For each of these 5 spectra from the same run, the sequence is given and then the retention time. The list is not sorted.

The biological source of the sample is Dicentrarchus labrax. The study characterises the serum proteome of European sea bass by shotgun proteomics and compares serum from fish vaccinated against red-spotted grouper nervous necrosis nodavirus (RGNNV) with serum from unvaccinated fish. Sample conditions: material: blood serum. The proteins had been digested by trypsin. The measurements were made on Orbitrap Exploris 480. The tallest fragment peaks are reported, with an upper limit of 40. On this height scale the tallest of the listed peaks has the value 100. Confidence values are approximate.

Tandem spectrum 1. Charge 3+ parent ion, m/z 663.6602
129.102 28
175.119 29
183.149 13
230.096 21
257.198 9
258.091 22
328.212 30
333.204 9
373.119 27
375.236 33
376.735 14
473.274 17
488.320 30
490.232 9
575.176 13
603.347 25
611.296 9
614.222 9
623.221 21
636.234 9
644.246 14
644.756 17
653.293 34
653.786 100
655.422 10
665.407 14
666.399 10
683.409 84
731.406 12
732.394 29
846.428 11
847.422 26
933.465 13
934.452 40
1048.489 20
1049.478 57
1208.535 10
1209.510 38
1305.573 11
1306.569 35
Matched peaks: 175.119 (y1 +R), 375.236 (y3 +SI), 488.320 (y4 +I), 603.347 (y5 +N(deam)), 732.394 (y6 +E), 847.422 (y7 +D), 934.452 (y8 +S), 1049.478 (y9 +D), 1209.510 (y10 +C(cam)), 1306.569 (y11 +P), 653.786 (y11++), 257.198 (b2 +KK), 129.102 (b2++), 473.274 (b4 +DT), 683.409 (b6 +PL), 665.407 (b6-H2O), 333.204 (b6-H2O++), 230.096 (int(PC(cam)-CO)), 258.091 (int(PC(cam))), 373.119 (int(PC(cam)D)), 575.176 (int(PC(cam)DSD))
Possible sequences:
* KKDTPLPC(cam)DSDEN(deam)ISIR (99%)
RT (min): 35.6

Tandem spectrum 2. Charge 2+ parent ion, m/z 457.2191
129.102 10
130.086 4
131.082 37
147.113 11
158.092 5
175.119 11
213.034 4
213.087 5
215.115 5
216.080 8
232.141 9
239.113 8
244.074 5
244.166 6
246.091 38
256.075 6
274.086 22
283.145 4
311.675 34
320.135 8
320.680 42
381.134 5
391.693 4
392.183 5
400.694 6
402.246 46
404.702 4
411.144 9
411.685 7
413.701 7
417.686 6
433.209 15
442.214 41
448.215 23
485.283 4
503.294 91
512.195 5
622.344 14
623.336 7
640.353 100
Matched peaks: 175.119 (y1 +R), 232.141 (y2 +G), 402.246 (y4 +GL), 503.294 (y5 +T), 640.353 (y6 +H), 320.680 (y6++), 400.694 (y7++ +C(cam)), 274.086 (b2 +(+26)-SC(cam)), 411.144 (b3 +H), 512.195 (b4 +T), 158.092 (y1-NH3), 215.115 (y2-NH3), 485.283 (y5-H2O), 622.344 (y6-H2O), 311.675 (y6-H2O++), 391.693 (y7-H2O++), 392.183 (y7-NH3++), 256.075 (b2-H2O), 246.091 (a2), 448.215 (p-H2O++), 239.113 (int(HT))
Possible sequences:
* (+26)-SC(cam)HTGLGR (90%)
RT (min): 16.4

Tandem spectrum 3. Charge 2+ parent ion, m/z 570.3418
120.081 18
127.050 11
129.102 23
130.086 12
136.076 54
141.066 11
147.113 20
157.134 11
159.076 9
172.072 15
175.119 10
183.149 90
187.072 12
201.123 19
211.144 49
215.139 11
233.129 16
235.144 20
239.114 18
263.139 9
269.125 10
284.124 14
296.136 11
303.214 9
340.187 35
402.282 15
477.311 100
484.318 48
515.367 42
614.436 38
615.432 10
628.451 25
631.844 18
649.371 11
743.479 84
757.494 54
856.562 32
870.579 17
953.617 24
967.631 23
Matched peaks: 147.113 (y1 +K), 303.214 (y2 +R), 402.282 (y3 +V), 515.367 (y4 +I), 614.436 (y5 +V), 743.479 (y6 +E), 856.562 (y7 +L), 953.617 (y8 +P), 477.311 (y8++), 187.072 (b2 +AD), 284.124 (b3 +P), 129.102 (y1-H2O), 130.086 (y1-NH3), 159.076 (a2), 340.187 (int(PLE))
Possible sequences:
* ADPLEVIVRK (99%)
RT (min): 59.5

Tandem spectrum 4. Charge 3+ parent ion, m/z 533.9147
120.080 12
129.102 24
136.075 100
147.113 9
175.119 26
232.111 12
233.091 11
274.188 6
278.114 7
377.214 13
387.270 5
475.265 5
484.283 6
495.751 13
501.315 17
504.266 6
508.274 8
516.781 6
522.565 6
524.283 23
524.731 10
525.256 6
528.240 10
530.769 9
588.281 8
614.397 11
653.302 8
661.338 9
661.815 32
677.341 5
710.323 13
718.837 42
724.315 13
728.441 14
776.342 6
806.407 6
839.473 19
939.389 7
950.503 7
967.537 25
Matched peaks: 175.119 (y1 +R), 377.214 (y3 +TT), 524.283 (y4 +F), 661.338 (y5 +H), 530.769 (y8++ +REN), 588.281 (y9++ +N(deam)), 661.815 (y10++ +F), 718.837 (y11++ +N), 278.114 (b2 +YN), 939.389 (b7), 653.302 (y10-NH3++), 710.323 (y11-NH3++), 528.240 (p-NH3+++), 120.080 (immonium F), 136.075 (immonium Y)
Possible sequences:
* YNFN(deam)RENHFTTR (90%)
* YNFNREN(deam)HFTTR (5%)
The peaks do not settle the modification site.
RT (min): 28.2

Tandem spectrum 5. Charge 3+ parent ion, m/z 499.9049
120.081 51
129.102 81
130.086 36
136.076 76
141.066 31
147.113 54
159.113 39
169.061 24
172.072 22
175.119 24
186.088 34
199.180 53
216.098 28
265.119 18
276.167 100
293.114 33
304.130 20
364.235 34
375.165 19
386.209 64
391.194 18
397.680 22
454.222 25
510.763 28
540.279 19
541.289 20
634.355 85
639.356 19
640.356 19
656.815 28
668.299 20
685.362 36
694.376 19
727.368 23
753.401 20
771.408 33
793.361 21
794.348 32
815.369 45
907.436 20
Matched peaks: 175.119 (y1 +R), 276.167 (y2 +T), 391.194 (y3 +N(deam)), 794.348 (y6 +C(cam)KD), 397.680 (y6++), 907.436 (y7 +L), 454.222 (y7++), 510.763 (y8++ +L), 656.815 (y10++ +YE), 186.088 (b2 +AN), 169.061 (b2-NH3), 136.076 (immonium Y)
Possible sequences:
* ANYELLC(cam)KDN(deam)TR (99%)
RT (min): 34.0